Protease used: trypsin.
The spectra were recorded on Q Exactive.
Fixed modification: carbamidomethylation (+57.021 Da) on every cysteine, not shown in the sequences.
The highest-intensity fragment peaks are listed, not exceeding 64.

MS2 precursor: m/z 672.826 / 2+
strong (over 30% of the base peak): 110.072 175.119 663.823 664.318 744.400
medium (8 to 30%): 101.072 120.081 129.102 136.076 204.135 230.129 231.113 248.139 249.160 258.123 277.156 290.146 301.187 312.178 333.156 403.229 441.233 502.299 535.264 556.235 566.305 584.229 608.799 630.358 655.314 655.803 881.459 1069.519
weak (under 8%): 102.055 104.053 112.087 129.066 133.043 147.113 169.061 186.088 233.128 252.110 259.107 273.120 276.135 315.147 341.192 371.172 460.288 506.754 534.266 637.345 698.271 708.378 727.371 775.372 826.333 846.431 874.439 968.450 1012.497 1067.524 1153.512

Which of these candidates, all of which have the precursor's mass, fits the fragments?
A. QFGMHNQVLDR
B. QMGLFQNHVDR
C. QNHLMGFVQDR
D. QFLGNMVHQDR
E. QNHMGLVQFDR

It is A, QFGMHNQVLDR.

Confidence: 99%
Annotation: 664.318 -> parent-NH3^2; 175.119 -> y1; 663.823 -> parent-H2O^2; 110.072 -> Imm-H; 744.400 -> y6; 881.459 -> y7; 1069.519 -> y9; 441.233 -> y7^2; 120.081 -> Imm-F; 248.139 -> a2; 403.229 -> y3; 630.358 -> y5; 535.264 -> y9^2; 290.146 -> y2; 502.299 -> y4; 101.072 -> a1; 333.156 -> b3; 258.123 -> b2-H2O; 608.799 -> y10^2; 584.229 -> b5-NH3; 276.135 -> b2; 315.147 -> b3-H2O; 698.271 -> b6-NH3; 826.333 -> b7-NH3; 259.107 -> b2-NH3; 252.110 -> internal HN; 104.053 -> Imm-M; 273.120 -> y2-NH3; 112.087 -> Imm-R-NH3; 1153.512 -> b10-NH3; 1012.497 -> y8; 727.371 -> y6-NH3; 506.754 -> y8^2